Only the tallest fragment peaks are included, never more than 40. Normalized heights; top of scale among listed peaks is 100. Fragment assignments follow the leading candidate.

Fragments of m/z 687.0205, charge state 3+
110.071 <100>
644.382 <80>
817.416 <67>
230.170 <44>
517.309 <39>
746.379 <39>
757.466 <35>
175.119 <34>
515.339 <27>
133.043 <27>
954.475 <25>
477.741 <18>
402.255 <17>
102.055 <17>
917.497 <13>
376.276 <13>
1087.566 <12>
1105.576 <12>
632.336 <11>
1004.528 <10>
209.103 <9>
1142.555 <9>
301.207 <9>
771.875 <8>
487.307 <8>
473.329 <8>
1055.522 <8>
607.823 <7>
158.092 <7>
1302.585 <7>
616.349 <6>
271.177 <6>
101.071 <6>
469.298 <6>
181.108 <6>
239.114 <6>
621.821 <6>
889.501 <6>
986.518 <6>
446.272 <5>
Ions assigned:
175.119 → y1
446.272 → y4
517.309 → y5
632.336 → y6
746.379 → y7
817.416 → y8
954.475 → y9
477.741 → y9++
1055.522 → y10
1142.555 → y11
1302.585 → y12
301.207 → b1
402.255 → b2
515.339 → b3
644.382 → b4
757.466 → b5
917.497 → b6
1004.528 → b7
1105.576 → b8
621.821 → b9++
771.875 → b12++
158.092 → y1-NH3
271.177 → y2-NH3
986.518 → b7-H2O
1087.566 → b8-H2O
889.501 → a6
181.108 → HA-CO internal
209.103 → HA internal
239.114 → TH internal
102.055 → imm E
110.071 → imm H
133.043 → imm C(cam)
230.170 → whole tag
Candidates:
#1 (+229.16)-ATIELC(+57.02)STHANDASALR [high, 99%]
Modified residues: a TMT 6/10/11-plex tag on the N-terminus and carbamidomethylation on C6; Formula: C82[13C]4H144N25[15N]O30S; Precursor error: +1.4 ppm; Backbone bonds with an ion: 14 of 16; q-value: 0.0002; From protein: Exportin-2 (Cse1l, A0ABK0L107); Residues: 190-206; Protein's organism: Rattus norvegicus; Order not fixed by the main ion series: S14-L16

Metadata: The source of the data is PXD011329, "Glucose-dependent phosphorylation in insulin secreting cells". Sample from Rattus norvegicus. For digestion, trypsin was used. Spectrometer: LTQ Orbitrap Elite.